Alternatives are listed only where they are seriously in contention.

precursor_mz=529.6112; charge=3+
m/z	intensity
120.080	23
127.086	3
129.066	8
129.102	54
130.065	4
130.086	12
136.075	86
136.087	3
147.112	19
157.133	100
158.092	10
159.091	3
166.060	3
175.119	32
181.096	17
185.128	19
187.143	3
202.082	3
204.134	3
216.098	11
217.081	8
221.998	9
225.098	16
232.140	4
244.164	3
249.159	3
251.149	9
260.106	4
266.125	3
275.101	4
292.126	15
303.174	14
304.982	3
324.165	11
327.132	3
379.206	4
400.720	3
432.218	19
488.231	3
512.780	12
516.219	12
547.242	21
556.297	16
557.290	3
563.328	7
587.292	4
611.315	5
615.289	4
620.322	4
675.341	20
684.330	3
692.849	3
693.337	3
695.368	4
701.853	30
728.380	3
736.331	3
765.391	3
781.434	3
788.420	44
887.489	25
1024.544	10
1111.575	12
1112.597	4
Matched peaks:
y1 175.119
y2 232.140
y3 303.174
y4 432.218
y5 547.242
y6 675.341
y7 788.420
y8 887.489
y9 1024.544
y9^2 512.780
y10 1111.575
y10^2 556.297
y11^2 620.322
y12^2 701.853
b2 185.128
y1-NH3 158.092
y11-H2O^2 611.315
y12-H2O^2 692.849
y12-NH3^2 693.337
a2 157.133
AG internal 129.066
QS internal 216.098
SH internal 225.098
YQ internal 292.126
SHV internal 324.165
YQSH internal 516.219
imm(Y) 136.075
Interpretation: AIYQSHVLKDEAGR
Est. probability: 0.99
Other contenders: n/a
Modifications: none | Calculated monoisotopic mass: 1585.8213 Da | Precursor mass error: -6.0 ppm | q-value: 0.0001 | Taxon: Mus musculus | Measured neutral mass: 1585.812 Da | Order not fixed by the main ion series: A1-I2

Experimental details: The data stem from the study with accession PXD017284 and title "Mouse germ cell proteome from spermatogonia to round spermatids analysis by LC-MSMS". The biological material was derived from Mus musculus. Experimental condition: material: male germ cells; fraction: fraction 2. Protease: trypsin. Recorded with HCD fragmentation (instrument: Q Exactive HF).